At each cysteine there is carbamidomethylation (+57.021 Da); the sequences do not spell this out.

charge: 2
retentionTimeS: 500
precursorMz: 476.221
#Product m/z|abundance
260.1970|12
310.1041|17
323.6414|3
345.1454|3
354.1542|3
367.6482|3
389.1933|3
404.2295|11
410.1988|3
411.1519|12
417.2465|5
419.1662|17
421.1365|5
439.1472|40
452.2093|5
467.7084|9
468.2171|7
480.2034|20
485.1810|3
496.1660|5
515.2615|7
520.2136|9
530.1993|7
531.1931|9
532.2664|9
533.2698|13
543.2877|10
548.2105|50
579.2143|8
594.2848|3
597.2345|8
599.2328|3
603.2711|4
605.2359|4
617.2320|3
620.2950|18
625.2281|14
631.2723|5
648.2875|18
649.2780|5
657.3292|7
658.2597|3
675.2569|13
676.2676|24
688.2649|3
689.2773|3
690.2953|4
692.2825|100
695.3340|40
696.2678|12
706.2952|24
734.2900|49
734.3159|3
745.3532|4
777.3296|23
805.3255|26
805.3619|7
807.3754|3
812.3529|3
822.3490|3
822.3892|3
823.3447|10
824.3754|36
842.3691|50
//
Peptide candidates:
- HS[Dehydrated]PDEWAK (confidence 0.85)
Mods: dehydration on S2 | Elemental formula: C43H58N12O13 | Matched intensity: 32% | Cleavages seen: 5 of 7 | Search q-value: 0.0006 | Observed mass: 950.427 Da | Stretches of unproven order: H1-S2, P3-D4
Fragment assignments: y3 = 404.2295, y4 = 533.2698, y6 = 745.3532, b4 = 419.1662, b5 = 548.2105, b6 = 734.2900, b6^2 = 367.6482, b7 = 805.3255, y4-H2O = 515.2615, y5-NH3 = 631.2723, b5-H2O = 530.1993, a5 = 520.2136, a6 = 706.2952, a7 = 777.3296, parent-NH3^2 = 467.7084, int. S[Dehydrated]PDE = 411.1519

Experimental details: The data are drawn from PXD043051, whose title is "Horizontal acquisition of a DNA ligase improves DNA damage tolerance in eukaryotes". The sample was obtained from Adineta vaga. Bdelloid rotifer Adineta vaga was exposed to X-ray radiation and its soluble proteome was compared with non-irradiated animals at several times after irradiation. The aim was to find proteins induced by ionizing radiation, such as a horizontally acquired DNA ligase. Experimental condition: material: whole animal soluble protein extract. Proteins were cut into peptides with trypsin. These spectra were measured on timsTOF Pro.